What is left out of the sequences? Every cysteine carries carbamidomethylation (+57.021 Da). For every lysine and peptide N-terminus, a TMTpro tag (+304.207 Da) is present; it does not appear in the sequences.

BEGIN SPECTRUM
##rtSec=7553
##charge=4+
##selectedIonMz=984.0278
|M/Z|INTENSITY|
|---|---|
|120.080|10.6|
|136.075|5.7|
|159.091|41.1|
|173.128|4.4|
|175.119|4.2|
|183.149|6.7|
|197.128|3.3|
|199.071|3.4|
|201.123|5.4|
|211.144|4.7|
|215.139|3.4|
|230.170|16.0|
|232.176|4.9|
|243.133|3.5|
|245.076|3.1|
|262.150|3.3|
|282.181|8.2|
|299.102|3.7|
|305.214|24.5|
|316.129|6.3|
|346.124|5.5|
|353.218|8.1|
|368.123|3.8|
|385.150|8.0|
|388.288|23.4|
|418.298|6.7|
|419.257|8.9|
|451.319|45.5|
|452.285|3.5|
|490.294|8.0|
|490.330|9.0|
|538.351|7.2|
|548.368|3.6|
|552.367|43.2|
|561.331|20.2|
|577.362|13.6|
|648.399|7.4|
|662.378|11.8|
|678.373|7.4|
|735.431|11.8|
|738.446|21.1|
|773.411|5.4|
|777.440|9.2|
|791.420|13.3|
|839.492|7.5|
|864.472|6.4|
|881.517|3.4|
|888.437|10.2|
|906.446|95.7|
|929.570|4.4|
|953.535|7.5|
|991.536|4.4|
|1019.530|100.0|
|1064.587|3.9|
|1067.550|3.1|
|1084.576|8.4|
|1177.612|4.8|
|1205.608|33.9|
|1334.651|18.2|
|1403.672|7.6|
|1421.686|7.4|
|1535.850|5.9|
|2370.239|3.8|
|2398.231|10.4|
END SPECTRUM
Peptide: NAATEDLWESLESASGKPIAAVMNTWTK
Confidence: very high
Other contenders: none found
Elemental formula: C156[13C]21H281N37[15N]6O54S
Calculated mass: 3932.0811 Da
Mass error: +0.2 ppm
Share of listed intensity explained: 81%
Cleavages seen: 17 of 27
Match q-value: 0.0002
Protein match: Puromycin-sensitive aminopeptidase (Npepps, Q11011)
Observed mass: 3932.082 Da
Peak assignments: 1019.530 = b7 | 906.446 = b6 | 451.319 = y1 | 552.367 = y2 | 159.091 = Imm-W | 1205.608 = b8 | 305.214 = tag ion | 738.446 = y3 | 561.331 = b3 | 1334.651 = b9 | 577.362 = int(SGK) | 791.420 = b5 | 662.378 = b4 | 2398.231 = b17 | 888.437 = b6-H2O | 490.330 = int(GK) | 419.257 = b1 | 1084.576 = y6 | 282.181 = int(PIA) | 353.218 = int(PIAA) | 490.294 = b2 | 1403.672 = b10-H2O | 839.492 = y4 | 953.535 = y5 | 1421.686 = b10 | 648.399 = int(ASGK) | 183.149 = int(PI-CO) | 316.129 = int(WE) | 1535.850 = y11 | 346.124 = int(TED) | 773.411 = b5-H2O | 201.123 = int(SL) | 1177.612 = a8 | 211.144 = int(PI) | 991.536 = a7 | 173.128 = int(SL-CO) | 2370.239 = a17 | 243.133 = int(LE) | 452.285 = int(PIAAV) | 215.139 = int(LE-CO) | 245.076 = int(ED) | 1067.550 = y6-NH3

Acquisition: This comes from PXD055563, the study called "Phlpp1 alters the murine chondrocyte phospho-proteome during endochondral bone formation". Species sampled: Mus musculus. The sample: material: chondrocytes; extract: total protein (unenriched); fraction: 03. Digestion was done with trypsin. Spectra from Orbitrap Fusion Lumos.